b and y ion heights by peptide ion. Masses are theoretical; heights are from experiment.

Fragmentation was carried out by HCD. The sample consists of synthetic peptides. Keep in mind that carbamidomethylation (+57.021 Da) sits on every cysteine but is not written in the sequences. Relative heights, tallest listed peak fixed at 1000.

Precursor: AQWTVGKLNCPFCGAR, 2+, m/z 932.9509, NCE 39
  175.1190; 396 y(1)
  200.1030; 1000 b(2)
  303.1775; 116 y(3)
  386.1823; 197 b(3)
  463.2082; 110 y(4)
  487.2299; 108 b(4)
  610.2766; 54 y(5)
  707.3293; 387 y(6)
  867.3600; 269 y(7)
  981.4030; 378 y(8)
  1094.4869; 404 y(9)
  1222.5819; 71 y(10)
  1279.6034; 643 y(11)
  1378.6719; 188 y(12)
  1479.7195; 125 y(13)
  1665.7988; 78 y(14)

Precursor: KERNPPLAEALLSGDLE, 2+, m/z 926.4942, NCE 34
  148.0604; 414 y(1)
  261.1445; 329 y(2)
  414.2459; 79 b(3)
  453.7614; 314 b(8)^2
  518.2827; 532 b(9)^2
  520.2249; 54 y(5)
  528.2889; 411 b(4)
  553.8013; 1000 b(10)^2
  610.3433; 403 b(11)^2
  625.3416; 72 b(5)
  633.3090; 68 y(6)
  666.8853; 99 b(12)^2
  722.3944; 66 b(6)
  796.4255; 152 b(15)^2
  835.4785; 175 b(7)
  906.5156; 156 b(8)

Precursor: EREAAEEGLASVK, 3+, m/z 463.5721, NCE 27
  147.1128; 122 y(1)
  202.6288; 5 y(4)^2
  208.1004; 5 b(3)^2
  243.6190; 49 b(4)^2
  246.1812; 106 y(2)
  259.1708; 52 y(5)^2
  279.1375; 60 b(5)^2
  286.1510; 30 b(2)
  287.6816; 30 y(6)^2
  333.2133; 323 y(3)
  343.6588; 70 b(6)^2
  352.2029; 10 y(7)^2
  404.2504; 691 y(4)
  408.1801; 42 b(7)^2
  415.1936; 77 b(3)
  416.7242; 11 y(8)^2
  436.6909; 39 b(8)^2
  486.2307; 422 b(4)
  493.2329; 9 b(9)^2
  517.3344; 184 y(5)
  528.7515; 4 b(10)^2
  557.2678; 838 b(5)
  574.3559; 1000 y(6)
  630.3331; 3 y(12)^2
  686.3104; 599 b(6)
  703.3985; 460 y(7)
  832.4411; 98 y(8)
  872.3745; 186 b(8)
  903.4782; 6 y(9)

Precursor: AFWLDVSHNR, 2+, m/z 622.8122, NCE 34
  175.1190; 169 y(1)
  219.1128; 159 b(2)
  289.1619; 84 y(2)
  364.1777; 24 y(6)^2
  405.1921; 201 b(3)
  420.7198; 103 y(7)^2
  426.2208; 140 y(3)
  513.2528; 350 y(4)
  513.7594; 137 y(8)^2
  518.2762; 26 b(4)
  587.2936; 44 y(9)^2
  612.3212; 572 y(5)
  727.3482; 1000 y(6)
  732.3715; 58 b(6)
  840.4323; 695 y(7)
  1026.5116; 342 y(8)

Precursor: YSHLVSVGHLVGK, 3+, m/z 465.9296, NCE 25
  147.1128; 316 y(1)
  204.1343; 278 y(2)
  251.1026; 301 b(2)
  277.1765; 297 y(5)^2
  303.2027; 290 y(3)
  305.6872; 507 y(6)^2
  355.2214; 139 y(7)^2
  388.1616; 379 b(3)
  398.7374; 358 y(8)^2
  416.2867; 383 y(4)
  448.2716; 464 y(9)^2
  490.7511; 602 b(9)^2
  501.2456; 199 b(4)
  504.8137; 491 y(10)^2
  547.2931; 432 b(10)^2
  553.3456; 184 y(5)
  573.3431; 1000 y(11)^2
  596.8273; 168 b(11)^2
  600.3140; 254 b(5)
  610.3671; 608 y(6)
  616.8591; 603 y(12)^2
  625.3380; 254 b(12)^2
  687.3461; 247 b(6)
  709.4355; 135 y(7)
  796.4676; 314 y(8)
  843.4359; 276 b(8)
  895.5359; 140 y(9)

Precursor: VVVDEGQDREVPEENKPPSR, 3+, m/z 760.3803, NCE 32
  175.1190; 28 y(1)
  199.1441; 443 b(2)
  228.6319; 10 y(4)^2
  292.6794; 7 y(5)^2
  298.2125; 30 b(3)
  349.7008; 21 y(6)^2
  359.2037; 19 y(3)
  413.2395; 14 b(4)
  414.2221; 12 y(7)^2
  456.2565; 317 y(4)
  499.7487; 7 b(9)^2
  527.2698; 185 y(9)^2
  564.2700; 32 b(10)^2
  576.8040; 21 y(10)^2
  584.3515; 33 y(5)
  698.3944; 68 y(6)
  719.3759; 95 y(12)^2
  727.3621; 66 b(7)
  776.8893; 14 y(13)^2
  827.4370; 58 y(7)
  840.9186; 25 y(14)^2
  869.4294; 202 y(15)^2
  933.9507; 263 y(16)^2
  956.4796; 26 y(8)
  991.4641; 523 y(17)^2
  998.4902; 11 b(9)
  1040.9983; 1000 y(18)^2
  1053.5323; 190 y(9)
  1090.5326; 116 y(19)^2
  1127.5327; 59 b(10)
  1152.6007; 9 y(10)
  1226.6012; 83 b(11)
  1581.7391; 9 b(14)

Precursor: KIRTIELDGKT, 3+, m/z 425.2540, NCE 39
  120.0655; 1000 y(1)
  199.6473; 14 b(3)^2
  242.1863; 23 b(2)
  248.1605; 150 y(2)
  250.1712; 75 b(4)^2
  267.1501; 11 y(5)^2
  305.1819; 184 y(3)
  306.7132; 52 b(5)^2
  371.2345; 193 b(6)^2
  398.2874; 68 b(3)
  420.2089; 104 y(4)
  427.7766; 29 b(7)^2
  485.2900; 11 b(8)^2
  499.3351; 58 b(4)
  513.8007; 18 b(9)^2
  533.2930; 37 y(5)
  573.3299; 9 y(10)^2
  612.4191; 64 b(5)
  662.3356; 10 y(6)
  741.4617; 254 b(6)
  854.5458; 33 b(7)
  969.5728; 66 b(8)
  1026.5942; 49 b(9)